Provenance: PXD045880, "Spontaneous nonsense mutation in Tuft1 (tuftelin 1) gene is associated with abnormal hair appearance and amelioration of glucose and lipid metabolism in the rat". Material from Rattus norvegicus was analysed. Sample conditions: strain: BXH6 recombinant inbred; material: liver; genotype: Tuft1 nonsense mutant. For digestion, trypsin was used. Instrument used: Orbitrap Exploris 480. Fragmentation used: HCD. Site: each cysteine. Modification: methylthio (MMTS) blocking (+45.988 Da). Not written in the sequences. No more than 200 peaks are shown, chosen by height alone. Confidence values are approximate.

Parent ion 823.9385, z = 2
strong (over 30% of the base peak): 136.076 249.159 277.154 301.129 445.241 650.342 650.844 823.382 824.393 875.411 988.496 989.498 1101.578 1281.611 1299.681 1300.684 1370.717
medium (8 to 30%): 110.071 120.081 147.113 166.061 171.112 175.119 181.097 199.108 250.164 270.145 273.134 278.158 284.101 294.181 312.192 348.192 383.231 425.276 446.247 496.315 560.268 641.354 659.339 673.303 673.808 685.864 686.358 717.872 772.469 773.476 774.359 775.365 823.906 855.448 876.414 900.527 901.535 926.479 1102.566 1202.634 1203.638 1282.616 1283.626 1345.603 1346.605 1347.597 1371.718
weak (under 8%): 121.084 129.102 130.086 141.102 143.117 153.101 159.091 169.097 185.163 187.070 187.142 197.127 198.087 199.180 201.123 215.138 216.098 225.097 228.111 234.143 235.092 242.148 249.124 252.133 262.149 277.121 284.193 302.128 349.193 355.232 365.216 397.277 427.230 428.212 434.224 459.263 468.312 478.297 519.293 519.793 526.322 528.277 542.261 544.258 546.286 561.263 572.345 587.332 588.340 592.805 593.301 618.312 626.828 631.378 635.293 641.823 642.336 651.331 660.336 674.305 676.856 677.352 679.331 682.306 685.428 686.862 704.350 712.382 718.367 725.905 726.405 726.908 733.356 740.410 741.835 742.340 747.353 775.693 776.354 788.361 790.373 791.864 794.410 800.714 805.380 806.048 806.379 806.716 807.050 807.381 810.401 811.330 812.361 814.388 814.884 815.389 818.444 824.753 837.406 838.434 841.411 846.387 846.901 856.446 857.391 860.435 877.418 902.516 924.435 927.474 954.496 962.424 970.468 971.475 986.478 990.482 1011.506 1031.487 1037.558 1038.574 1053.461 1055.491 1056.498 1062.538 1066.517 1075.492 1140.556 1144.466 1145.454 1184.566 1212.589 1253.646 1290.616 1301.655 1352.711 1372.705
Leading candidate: YIAPTILTDVDPNSK
ID confidence: 0.99
Also possible: -
Elemental formula: C74H119N17O25; Explained intensity: 58%; Cleavages seen: 13 of 14; Taxon: Rattus norvegicus; Precursor neutral mass: 1645.862 Da; Order not fixed by the main ion series: Y1-I2
Fragment ions:
y1-H2O 129.102
y1-NH3 130.086
Y immonium 136.076
int. AP-CO 141.102
y1 147.113
int. AP 169.097
int. PT-CO 171.112
int. PT-H2O 181.097
int. TI-CO 187.142
int. TI-H2O 197.127
int. PT 199.108
int. TI 215.138
y2 234.143
a2 249.159
a2 isotope 250.164
int. APT-H2O 252.133
int. APT 270.145
b2 277.154
b2 isotope 278.158
int. PTI-H2O 294.181
int. PTI 312.192
b3 348.192
b3 isotope 349.193
int. IAPT 383.231
int. PTIL 425.276
b4-H2O 427.230
y4-NH3 428.212
b4 445.241
b4 isotope 446.247
int. PTILT 526.322
b5-H2O 528.277
y5-H2O 542.261
b5 546.286
y5 560.268
y11-H2O++ 592.805
y11-NH3++ 593.301
int. PTILTD 641.354
y12-NH3++ 641.823
y12++ 650.342
y12++ isotope 650.844
y6 659.339
y13-H2O++ 676.856
y13-H2O++ isotope 677.352
y13++ 685.864
b7 772.469
b7 isotope 773.476
y7 774.359
y7 isotope 775.365
y8-H2O 857.391
y8 875.411
y8 isotope 876.414
y8 2nd isotope 877.418
y9 988.496
y9 isotope 989.498
y10 1101.578
b11 1202.634
b11 isotope 1203.638
b12 1299.681
b12 isotope 1300.684
y13-H2O 1352.711
y13 1370.717
y13 isotope 1371.718